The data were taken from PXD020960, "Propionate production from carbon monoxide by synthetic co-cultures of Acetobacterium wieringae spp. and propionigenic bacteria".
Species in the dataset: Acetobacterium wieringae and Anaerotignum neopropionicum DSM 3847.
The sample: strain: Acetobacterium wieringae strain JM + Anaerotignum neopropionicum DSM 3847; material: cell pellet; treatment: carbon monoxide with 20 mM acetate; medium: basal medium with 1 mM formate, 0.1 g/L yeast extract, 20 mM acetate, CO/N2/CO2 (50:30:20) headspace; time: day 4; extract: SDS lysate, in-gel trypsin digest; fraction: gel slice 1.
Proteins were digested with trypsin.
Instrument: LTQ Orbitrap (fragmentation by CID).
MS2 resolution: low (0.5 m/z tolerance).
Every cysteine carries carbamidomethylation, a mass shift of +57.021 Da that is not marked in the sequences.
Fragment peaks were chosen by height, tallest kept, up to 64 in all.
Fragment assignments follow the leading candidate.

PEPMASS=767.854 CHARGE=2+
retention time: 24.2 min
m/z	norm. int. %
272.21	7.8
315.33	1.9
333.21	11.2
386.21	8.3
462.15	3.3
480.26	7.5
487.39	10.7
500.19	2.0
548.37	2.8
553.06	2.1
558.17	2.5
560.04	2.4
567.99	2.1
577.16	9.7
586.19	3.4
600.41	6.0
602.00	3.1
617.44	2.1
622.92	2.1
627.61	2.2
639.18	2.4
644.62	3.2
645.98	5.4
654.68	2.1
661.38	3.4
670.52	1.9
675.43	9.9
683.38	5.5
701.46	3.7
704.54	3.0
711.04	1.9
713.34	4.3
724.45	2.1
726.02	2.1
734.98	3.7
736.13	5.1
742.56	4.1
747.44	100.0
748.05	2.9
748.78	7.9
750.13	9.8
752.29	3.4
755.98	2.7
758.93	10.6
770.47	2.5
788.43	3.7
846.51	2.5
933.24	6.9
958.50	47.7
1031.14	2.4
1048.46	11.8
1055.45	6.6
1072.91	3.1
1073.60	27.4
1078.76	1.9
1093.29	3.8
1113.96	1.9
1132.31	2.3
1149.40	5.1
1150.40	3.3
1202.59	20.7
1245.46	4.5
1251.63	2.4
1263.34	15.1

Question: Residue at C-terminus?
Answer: Arginine, i.e. R.

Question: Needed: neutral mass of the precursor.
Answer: With 1.00728 as the proton mass, (m/z − 1.00728) × 2 = 1533.693 Da.

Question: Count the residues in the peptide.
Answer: Residues: 13.

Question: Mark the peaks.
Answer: 272.21 -> y2 +PR | 386.21 -> y3 +N | 487.39 -> y4 +T | 600.41 -> y5 +L | 701.46 -> y6 +T | 958.50 -> y8 +PC | 1073.60 -> y9 +D | 1202.59 -> y10 +E | 602.00 -> y10(2+) | 675.43 -> y11(2+) +F | 333.21 -> b3 +NAF | 462.15 -> b4 +E | 577.16 -> b5 +D | 1048.46 -> b9 | 1149.40 -> b10 +T | 683.38 -> y6-H2O | 1055.45 -> y9-H2O | 1245.46 -> b11-H2O | 758.93 -> precursor-H2O(2+) | 1150.40 -> b10 13C

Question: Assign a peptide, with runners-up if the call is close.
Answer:
1) NAFEDPCTLTNPR [0.99]